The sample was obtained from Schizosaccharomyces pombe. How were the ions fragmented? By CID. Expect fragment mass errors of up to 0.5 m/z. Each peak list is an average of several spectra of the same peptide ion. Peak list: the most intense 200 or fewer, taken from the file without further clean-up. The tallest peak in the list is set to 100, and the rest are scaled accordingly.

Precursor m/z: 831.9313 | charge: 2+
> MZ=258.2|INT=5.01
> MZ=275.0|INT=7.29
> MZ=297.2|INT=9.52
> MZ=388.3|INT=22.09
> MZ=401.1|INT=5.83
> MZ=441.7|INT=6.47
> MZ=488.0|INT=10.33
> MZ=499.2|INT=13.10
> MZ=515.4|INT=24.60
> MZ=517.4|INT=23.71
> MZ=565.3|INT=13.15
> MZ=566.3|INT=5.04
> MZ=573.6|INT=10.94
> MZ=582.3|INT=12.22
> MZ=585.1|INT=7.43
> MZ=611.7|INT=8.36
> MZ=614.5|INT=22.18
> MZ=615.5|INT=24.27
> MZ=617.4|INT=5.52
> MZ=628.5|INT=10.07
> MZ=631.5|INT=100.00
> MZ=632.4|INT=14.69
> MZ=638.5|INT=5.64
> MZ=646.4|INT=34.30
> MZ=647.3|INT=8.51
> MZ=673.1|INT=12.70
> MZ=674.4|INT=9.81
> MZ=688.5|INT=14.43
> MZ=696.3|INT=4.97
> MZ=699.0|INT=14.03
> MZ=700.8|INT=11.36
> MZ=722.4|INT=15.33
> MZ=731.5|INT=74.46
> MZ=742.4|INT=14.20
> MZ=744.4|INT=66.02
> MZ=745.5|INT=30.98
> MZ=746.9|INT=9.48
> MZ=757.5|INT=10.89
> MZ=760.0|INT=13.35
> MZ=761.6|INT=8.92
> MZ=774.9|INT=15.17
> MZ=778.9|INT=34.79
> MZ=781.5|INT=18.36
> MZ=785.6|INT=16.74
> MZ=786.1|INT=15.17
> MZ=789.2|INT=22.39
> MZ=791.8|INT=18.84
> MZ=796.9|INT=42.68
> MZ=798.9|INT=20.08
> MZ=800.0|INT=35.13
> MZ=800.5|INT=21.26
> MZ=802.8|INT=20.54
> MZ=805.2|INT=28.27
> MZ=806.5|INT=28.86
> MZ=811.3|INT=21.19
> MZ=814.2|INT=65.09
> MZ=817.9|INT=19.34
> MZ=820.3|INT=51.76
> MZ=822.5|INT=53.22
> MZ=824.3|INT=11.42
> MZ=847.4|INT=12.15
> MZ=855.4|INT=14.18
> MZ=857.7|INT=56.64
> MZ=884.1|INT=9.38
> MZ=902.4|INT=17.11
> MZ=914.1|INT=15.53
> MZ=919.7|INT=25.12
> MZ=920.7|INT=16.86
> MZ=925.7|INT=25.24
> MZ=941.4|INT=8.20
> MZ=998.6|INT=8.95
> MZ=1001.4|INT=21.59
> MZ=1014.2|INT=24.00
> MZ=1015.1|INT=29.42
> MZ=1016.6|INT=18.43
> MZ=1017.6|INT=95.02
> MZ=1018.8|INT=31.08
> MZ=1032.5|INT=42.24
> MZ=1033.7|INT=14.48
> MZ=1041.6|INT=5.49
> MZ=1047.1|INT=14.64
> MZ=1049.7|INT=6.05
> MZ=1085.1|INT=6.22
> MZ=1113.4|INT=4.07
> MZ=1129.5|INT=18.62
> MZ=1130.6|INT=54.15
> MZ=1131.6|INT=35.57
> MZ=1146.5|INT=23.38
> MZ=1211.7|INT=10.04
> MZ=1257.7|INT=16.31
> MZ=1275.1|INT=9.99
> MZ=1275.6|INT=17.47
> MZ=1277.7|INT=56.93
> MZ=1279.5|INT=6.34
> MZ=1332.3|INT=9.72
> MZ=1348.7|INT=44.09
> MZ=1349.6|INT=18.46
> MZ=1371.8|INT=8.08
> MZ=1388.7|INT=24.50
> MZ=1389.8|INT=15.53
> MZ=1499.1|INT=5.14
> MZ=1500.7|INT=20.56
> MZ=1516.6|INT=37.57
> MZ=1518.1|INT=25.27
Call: TNVAM(ox)LC(cam)ILNELQK [0.99]
Modifications: oxidation on M5 and carbamidomethylation on C7; Formula: C70H123N19O23S2; Matched intensity: 46%; Bond coverage: 12 of 13; Protein's organism: Schizosaccharomyces pombe; Residues whose order the peaks leave open: N2-V3
Annotation:
* 258.2 = y2-NH3
* 275.0 = y2
* 297.2 = b3-H2O
* 388.3 = y3
* 515.4 = b5-H2O
* 517.4 = y4
* 631.5 = y5
* 632.4 = y5 iso1
* 646.4 = b6
* 647.3 = b6 iso1
* 744.4 = y6
* 745.5 = y6 iso1
* 781.5 = y13++
* 806.5 = b7
* 822.5 = precursor-H2O++
* 857.7 = y7
* 902.4 = b8-NH3
* 1017.6 = y8
* 1032.5 = b9
* 1033.7 = b9 iso1
* 1129.5 = b10-NH3
* 1130.6 = y9
* 1131.6 = y9 iso1
* 1146.5 = b10
* 1257.7 = b11-H2O
* 1275.6 = b11
* 1277.7 = y10
* 1348.7 = y11
* 1349.6 = y11 iso1
* 1371.8 = b12-NH3
* 1388.7 = b12
* 1389.8 = b12 iso1
* 1516.6 = b13